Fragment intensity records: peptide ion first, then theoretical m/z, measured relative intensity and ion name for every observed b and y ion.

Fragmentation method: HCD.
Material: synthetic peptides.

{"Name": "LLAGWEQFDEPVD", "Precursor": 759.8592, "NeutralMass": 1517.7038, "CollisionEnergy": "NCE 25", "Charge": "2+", "peaks": [[134.045, 5, "y1"], [227.175, 4, "b2"], [233.113, 8, "y2"], [298.213, 4, "b3"], [330.166, 100, "y3"], [459.209, 7, "y4"], [541.313, 18, "b5"], [670.356, 8, "b6"], [721.304, 9, "y6"], [798.414, 14, "b7"], [849.362, 5, "y7"], [945.483, 5, "b8"], [1060.510, 13, "b9"], [1189.552, 67, "b10"]]}

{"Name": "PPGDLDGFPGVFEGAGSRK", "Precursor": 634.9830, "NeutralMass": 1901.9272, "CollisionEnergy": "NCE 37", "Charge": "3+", "peaks": [[147.113, 100, "y1"], [252.134, 12, "b3"], [367.161, 31, "b4"], [480.245, 18, "b5"], [518.305, 17, "y5"], [575.326, 85, "y6"], [595.272, 29, "b6"], [652.294, 20, "b7"], [704.369, 65, "y7"], [799.362, 41, "b8"], [851.437, 60, "y8"], [953.436, 39, "b10"], [1007.527, 11, "y10"], [1052.505, 20, "b11"], [1104.580, 12, "y11"]]}

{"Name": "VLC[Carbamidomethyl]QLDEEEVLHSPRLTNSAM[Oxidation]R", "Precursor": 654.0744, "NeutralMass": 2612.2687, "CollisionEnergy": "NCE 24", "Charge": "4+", "peaks": [[175.119, 1, "y1"], [213.160, 26, "b2"], [373.190, 10, "b3"], [429.219, 2, "y11³⁺"], [466.914, 1, "y12³⁺"], [480.223, 1, "y4"], [499.937, 2, "y13³⁺"], [501.249, 3, "b4"], [531.280, 2, "y9²⁺"], [542.951, 1, "y14³⁺"], [574.796, 7, "y10²⁺"], [585.965, 3, "y15³⁺"], [614.333, 3, "b5"], [628.979, 5, "y16³⁺"], [643.325, 12, "y11²⁺"], [667.322, 20, "y17³⁺"], [699.867, 6, "y12²⁺"], [705.016, 24, "y18³⁺"], [729.360, 1, "b6"], [733.353, 1, "b12²⁺"], [747.702, 25, "y19³⁺"], [749.401, 3, "y13²⁺"], [801.046, 100, "y20³⁺"], [813.923, 2, "y14²⁺"], [838.741, 11, "y21³⁺"], [858.403, 1, "b7"], [878.444, 2, "y15²⁺"], [903.446, 1, "b15²⁺"], [942.965, 2, "y16²⁺"], [987.445, 1, "b8"], [1000.479, 5, "y17²⁺"], [1057.021, 4, "y18²⁺"], [1116.488, 1, "b9"], [1121.050, 1, "y19²⁺"], [1215.556, 1, "b10"]]}

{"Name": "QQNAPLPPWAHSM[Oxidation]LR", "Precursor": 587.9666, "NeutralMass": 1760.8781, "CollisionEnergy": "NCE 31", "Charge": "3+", "peaks": [[175.119, 2, "y1"], [257.124, 4, "b2"], [288.203, 1, "y2"], [330.168, 2, "y5²⁺"], [365.687, 1, "y6²⁺"], [371.167, 1, "b3"], [442.204, 2, "b4"], [458.727, 2, "y7²⁺"], [507.253, 11, "y8²⁺"], [522.270, 3, "y4"], [539.257, 1, "b5"], [555.779, 100, "y9²⁺"], [612.321, 3, "y10²⁺"], [652.341, 3, "b6"], [659.329, 6, "y5"], [660.848, 7, "y11²⁺"], [696.366, 3, "y12²⁺"], [730.366, 4, "y6"], [753.388, 1, "y13²⁺"], [916.446, 3, "y7"], [1013.499, 11, "y8"], [1110.551, 9, "y9"]]}

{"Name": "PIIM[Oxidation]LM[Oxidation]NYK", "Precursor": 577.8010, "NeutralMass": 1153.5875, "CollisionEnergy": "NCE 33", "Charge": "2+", "peaks": [[147.113, 46, "y1"], [211.144, 100, "b2"], [310.176, 12, "y2"], [324.228, 13, "b3"], [424.219, 14, "y3"], [471.264, 11, "b4"], [584.348, 4, "b5"], [684.339, 15, "y5"], [731.383, 5, "b6"], [831.374, 18, "y6"], [845.426, 5, "b7"], [944.458, 31, "y7"], [1057.542, 6, "y8"]]}

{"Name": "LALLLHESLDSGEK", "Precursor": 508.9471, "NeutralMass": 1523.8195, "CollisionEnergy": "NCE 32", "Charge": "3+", "peaks": [[147.113, 16, "y1"], [185.128, 54, "b2"], [276.155, 3, "y2"], [298.213, 23, "b3"], [333.177, 5, "y3"], [411.297, 3, "b4"], [420.209, 30, "y4"], [501.230, 62, "y9²⁺"], [535.236, 8, "y5"], [553.316, 1, "b10²⁺"], [557.772, 43, "y10²⁺"], [614.314, 38, "y11²⁺"], [648.320, 6, "y6"], [670.856, 100, "y12²⁺"], [706.375, 78, "y13²⁺"], [735.352, 17, "y7"], [864.395, 27, "y8"], [877.514, 2, "b8"], [1001.453, 25, "y9"], [1114.537, 10, "y10"], [1227.622, 2, "y11"]]}

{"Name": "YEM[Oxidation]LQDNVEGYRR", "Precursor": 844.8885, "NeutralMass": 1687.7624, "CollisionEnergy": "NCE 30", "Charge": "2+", "peaks": [[175.119, 51, "y1"], [293.113, 28, "b2"], [440.149, 44, "b3"], [447.233, 100, "y7²⁺"], [551.305, 57, "y4"], [553.233, 10, "b4"], [625.318, 19, "y10²⁺"], [698.836, 32, "y11²⁺"], [796.318, 25, "b6"], [893.459, 86, "y7"]]}

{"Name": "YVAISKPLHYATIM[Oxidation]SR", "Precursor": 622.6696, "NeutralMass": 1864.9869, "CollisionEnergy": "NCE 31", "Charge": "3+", "peaks": [[175.119, 21, "y1"], [262.151, 3, "y2"], [263.139, 53, "b2"], [334.176, 31, "b3"], [409.186, 5, "y3"], [497.742, 14, "y8²⁺"], [505.295, 4, "b9²⁺"], [522.270, 4, "y4"], [602.811, 36, "y10²⁺"], [623.318, 18, "y5"], [666.858, 17, "y11²⁺"], [694.355, 28, "y6"], [710.374, 41, "y12²⁺"], [766.916, 23, "y13²⁺"], [802.435, 100, "y14²⁺"], [802.929, 63, "b14²⁺"], [846.445, 26, "b15²⁺"], [851.969, 6, "y15²⁺"], [857.419, 25, "y7"], [994.477, 10, "y8"], [1107.562, 3, "y9"], [1204.614, 27, "y10"]]}

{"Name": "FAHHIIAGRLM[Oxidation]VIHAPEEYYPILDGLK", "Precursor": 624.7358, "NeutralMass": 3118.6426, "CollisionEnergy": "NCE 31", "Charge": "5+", "peaks": [[147.113, 15, "y1"], [159.113, 2, "y3²⁺"], [219.113, 3, "b2"], [260.197, 3, "y2"], [317.218, 20, "y3"], [356.172, 6, "b3"], [360.203, 2, "b6²⁺"], [378.237, 48, "y7²⁺"], [432.245, 9, "y4"], [459.768, 3, "y8²⁺"], [493.231, 10, "b4"], [538.301, 14, "b14³⁺"], [545.329, 42, "y5"], [561.980, 11, "b15³⁺"], [594.331, 3, "b16³⁺"], [606.315, 12, "b5"], [632.343, 5, "b11²⁺"], [637.345, 26, "b17³⁺"], [658.413, 17, "y6"], [680.360, 98, "b18³⁺"], [681.877, 7, "b12²⁺"], [718.869, 4, "y12²⁺"], [719.399, 10, "b6"], [734.714, 33, "b19³⁺"], [738.419, 12, "b13²⁺"], [754.388, 5, "y13²⁺"], [755.466, 100, "y7"], [777.412, 3, "y20³⁺"], [789.069, 4, "b20³⁺"], [806.948, 15, "b14²⁺"], [821.419, 2, "b21³⁺"], [842.467, 27, "b15²⁺"], [918.529, 8, "y8"], [1020.036, 6, "b18²⁺"], [1081.593, 3, "y9"], [1101.568, 3, "b19²⁺"], [1210.635, 2, "y10"]]}

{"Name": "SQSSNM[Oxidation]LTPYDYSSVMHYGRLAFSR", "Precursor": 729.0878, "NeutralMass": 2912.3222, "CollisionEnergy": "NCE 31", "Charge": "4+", "peaks": [[175.119, 4, "y1"], [216.098, 35, "b2"], [303.130, 5, "b3"], [475.247, 3, "y12³⁺"], [485.267, 2, "y8²⁺"], [504.205, 5, "b5"], [553.796, 6, "y9²⁺"], [558.612, 4, "y14³⁺"], [619.317, 10, "y10²⁺"], [651.240, 11, "b6"], [668.851, 8, "y11²⁺"], [683.660, 39, "y17³⁺"], [712.367, 24, "y12²⁺"], [717.342, 11, "y18³⁺"], [755.883, 32, "y13²⁺"], [764.324, 4, "b7"], [837.414, 32, "y14²⁺"], [865.372, 6, "b8"], [894.928, 35, "y15²⁺"], [976.460, 22, "y16²⁺"], [1024.986, 100, "y17²⁺"], [1075.510, 13, "y18²⁺"], [1132.052, 7, "y19²⁺"]]}

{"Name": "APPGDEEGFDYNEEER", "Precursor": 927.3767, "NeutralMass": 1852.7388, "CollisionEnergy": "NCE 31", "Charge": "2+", "peaks": [[169.097, 22, "b2"], [433.204, 12, "y3"], [839.353, 29, "y6"], [843.332, 25, "y14²⁺"], [891.858, 100, "y15²⁺"], [954.380, 12, "y7"], [1101.448, 14, "y8"], [1158.470, 22, "y9"], [1416.555, 12, "y11"], [1588.603, 17, "y13"], [1685.656, 57, "y14"]]}

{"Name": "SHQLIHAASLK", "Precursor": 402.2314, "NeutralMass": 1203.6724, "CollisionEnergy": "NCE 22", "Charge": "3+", "peaks": [[147.113, 40, "y1"], [225.098, 100, "b2"], [233.624, 1, "b4²⁺"], [245.155, 1, "y5²⁺"], [260.197, 5, "y2"], [290.166, 1, "b5²⁺"], [313.685, 59, "y6²⁺"], [347.229, 7, "y3"], [353.157, 17, "b3"], [358.696, 68, "b6²⁺"], [370.227, 9, "y7²⁺"], [394.214, 29, "b7²⁺"], [418.266, 21, "y4"], [426.769, 15, "y8²⁺"], [429.733, 28, "b8²⁺"], [466.241, 35, "b4"], [473.249, 52, "b9²⁺"], [489.303, 53, "y5"], [490.798, 47, "y9²⁺"], [529.791, 7, "b10²⁺"], [559.327, 4, "y10²⁺"], [579.325, 21, "b5"], [626.362, 19, "y6"], [716.384, 1, "b6"], [739.446, 5, "y7"], [787.421, 1, "b7"], [852.530, 1, "y8"], [858.458, 1, "b8"], [945.490, 2, "b9"]]}